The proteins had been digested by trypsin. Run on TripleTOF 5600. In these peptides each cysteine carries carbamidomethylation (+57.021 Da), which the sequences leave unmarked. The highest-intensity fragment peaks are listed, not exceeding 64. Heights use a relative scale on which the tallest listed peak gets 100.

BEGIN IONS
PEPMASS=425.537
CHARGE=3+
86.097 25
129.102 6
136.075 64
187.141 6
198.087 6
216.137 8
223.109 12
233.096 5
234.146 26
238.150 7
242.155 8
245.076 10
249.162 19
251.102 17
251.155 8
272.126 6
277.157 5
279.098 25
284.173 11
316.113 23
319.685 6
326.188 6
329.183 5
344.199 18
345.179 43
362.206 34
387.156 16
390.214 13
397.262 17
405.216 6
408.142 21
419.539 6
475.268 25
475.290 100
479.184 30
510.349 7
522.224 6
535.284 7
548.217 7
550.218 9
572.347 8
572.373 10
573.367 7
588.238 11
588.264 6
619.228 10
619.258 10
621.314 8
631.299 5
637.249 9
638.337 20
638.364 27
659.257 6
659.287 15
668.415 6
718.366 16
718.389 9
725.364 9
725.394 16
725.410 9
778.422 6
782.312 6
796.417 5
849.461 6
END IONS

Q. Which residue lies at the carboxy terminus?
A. K (lysine).

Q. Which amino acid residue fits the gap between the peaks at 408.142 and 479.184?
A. Gap 71.042: alanine (A), residue mass 71.037.

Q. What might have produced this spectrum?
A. YDEAASYIQSK (prob. 0.99)

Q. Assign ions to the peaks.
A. 475.290 (y4) | 136.075 (Imm-Y) | 345.179 (y3-17) | 362.206 (y3) | 479.184 (b4) | 638.364 (y5) | 234.146 (y2) | 86.097 (Imm-L/I) | 279.098 (b2) | 316.113 (int. DEA) | 408.142 (b3) | 249.162 (int. YI-28) | 344.199 (y3-18) | 251.102 (a2) | 725.394 (y6) | 387.156 (int. DEAA) | 245.076 (int. DE) | 550.218 (b5) | 637.249 (b6) | 216.137 (y2-18) | 238.150 (y4^2+) | 419.539 (precursor-18^3+) | 405.216 (int. YIQ) | 272.126 (int. EAA) | 319.685 (y5^2+) | 782.312 (b7-18) | 522.224 (a5) | 129.102 (y1-18) | 778.422 (y7-18) | 849.461 (y8-18) | 277.157 (int. YI) | 796.417 (y7) | 329.183 (int. IQS)

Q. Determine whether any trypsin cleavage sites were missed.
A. None.

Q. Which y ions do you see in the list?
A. y2, y3, y4, y5, y6 and y7.